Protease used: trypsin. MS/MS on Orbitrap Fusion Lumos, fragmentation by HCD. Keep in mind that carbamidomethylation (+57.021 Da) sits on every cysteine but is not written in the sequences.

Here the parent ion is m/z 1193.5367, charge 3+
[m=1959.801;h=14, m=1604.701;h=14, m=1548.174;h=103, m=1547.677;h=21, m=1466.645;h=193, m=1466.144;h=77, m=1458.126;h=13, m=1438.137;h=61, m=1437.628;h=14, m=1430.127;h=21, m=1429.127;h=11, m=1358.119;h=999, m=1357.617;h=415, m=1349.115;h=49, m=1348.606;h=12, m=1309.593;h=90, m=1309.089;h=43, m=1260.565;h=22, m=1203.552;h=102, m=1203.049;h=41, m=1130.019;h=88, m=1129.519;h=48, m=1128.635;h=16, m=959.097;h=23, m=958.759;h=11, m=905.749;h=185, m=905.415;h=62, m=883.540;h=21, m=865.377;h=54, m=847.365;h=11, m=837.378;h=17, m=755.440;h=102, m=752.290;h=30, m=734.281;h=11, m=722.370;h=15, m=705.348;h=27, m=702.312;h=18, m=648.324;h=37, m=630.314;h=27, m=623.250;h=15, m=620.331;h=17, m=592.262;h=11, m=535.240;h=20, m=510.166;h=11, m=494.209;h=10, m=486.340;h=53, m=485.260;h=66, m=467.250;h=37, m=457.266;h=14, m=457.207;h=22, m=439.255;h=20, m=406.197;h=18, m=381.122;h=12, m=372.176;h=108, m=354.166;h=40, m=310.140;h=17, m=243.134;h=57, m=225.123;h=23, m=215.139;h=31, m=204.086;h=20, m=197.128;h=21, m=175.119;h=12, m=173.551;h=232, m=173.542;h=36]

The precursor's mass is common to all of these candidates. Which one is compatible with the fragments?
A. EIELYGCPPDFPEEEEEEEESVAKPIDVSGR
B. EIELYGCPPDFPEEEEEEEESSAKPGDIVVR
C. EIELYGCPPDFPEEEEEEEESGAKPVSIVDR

Choice B (EIELYGCPPDFPEEEEEEEESSAKPGDIVVR).

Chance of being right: 99%
What each peak is:
y24++ isotope 1358.119
y24++ 1357.617
y26++ isotope 1466.645
b3+ 372.176
y21++ isotope 1203.552
y7+ 755.440
y23++ isotope 1309.593
y20++ isotope 1130.019
y26++ 1466.144
b4+ 485.260
b2+ 243.134
b7+ 865.377
y4+ 486.340
y24-NH3++ 1349.115
y20++ 1129.519
y23++ 1309.089
y21++ 1203.049
b3-H2O+ 354.166
b4-H2O+ 467.250
b5+ 648.324
a2+ 215.139
b5-H2O+ 630.314
b6+ 705.348
b2-H2O+ 225.123
y22++ 1260.565
PPDF internal 457.207
b13+ 1547.677
y8+ 883.540
ELY internal 406.197
PPD internal 310.140
a7+ 837.378
a5+ 620.331
y11+ 1128.635
y25++ 1437.628
a4+ 457.266
y1+ 175.119
y24-H2O++ 1348.606
YGC internal 381.122
y25-NH3++ 1429.127
b7-H2O+ 847.365
LYGC internal 494.209